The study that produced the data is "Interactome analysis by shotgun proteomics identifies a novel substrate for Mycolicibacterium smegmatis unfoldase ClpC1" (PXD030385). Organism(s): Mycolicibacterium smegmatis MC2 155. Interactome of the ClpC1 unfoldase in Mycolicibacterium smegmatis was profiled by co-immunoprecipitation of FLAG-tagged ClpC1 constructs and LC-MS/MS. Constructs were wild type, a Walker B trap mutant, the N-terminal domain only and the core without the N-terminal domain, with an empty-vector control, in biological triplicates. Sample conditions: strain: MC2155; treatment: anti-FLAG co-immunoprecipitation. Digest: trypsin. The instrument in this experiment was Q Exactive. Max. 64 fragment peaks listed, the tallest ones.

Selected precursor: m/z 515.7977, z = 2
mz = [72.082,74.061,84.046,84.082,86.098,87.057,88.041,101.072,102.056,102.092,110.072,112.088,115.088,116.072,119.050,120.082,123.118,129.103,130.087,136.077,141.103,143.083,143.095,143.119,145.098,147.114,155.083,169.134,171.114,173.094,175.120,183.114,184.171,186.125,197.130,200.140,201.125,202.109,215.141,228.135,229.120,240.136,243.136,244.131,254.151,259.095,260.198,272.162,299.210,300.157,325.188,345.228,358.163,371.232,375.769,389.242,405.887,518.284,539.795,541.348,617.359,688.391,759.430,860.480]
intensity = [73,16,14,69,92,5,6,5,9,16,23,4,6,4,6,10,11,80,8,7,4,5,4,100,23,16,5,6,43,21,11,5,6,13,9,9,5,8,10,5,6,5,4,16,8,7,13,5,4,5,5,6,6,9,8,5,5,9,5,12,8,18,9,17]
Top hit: (cam)-IATAKQWR
Confidence: 30%
Close rivals: something else (70%)
Assignments: 143.119 (a1) | 86.098 (Imm-L/I) | 84.082 (Imm-K-NH3) | 171.114 (b1) | 688.391 (y5) | 860.480 (y7) | 244.131 (int(ATA)) | 74.061 (Imm-T) | 84.046 (Imm-Q-NH3) | 175.120 (y1) | 617.359 (y4) | 101.072 (Imm-Q) | 325.188 (b3-H2O) | 112.088 (Imm-R-NH3)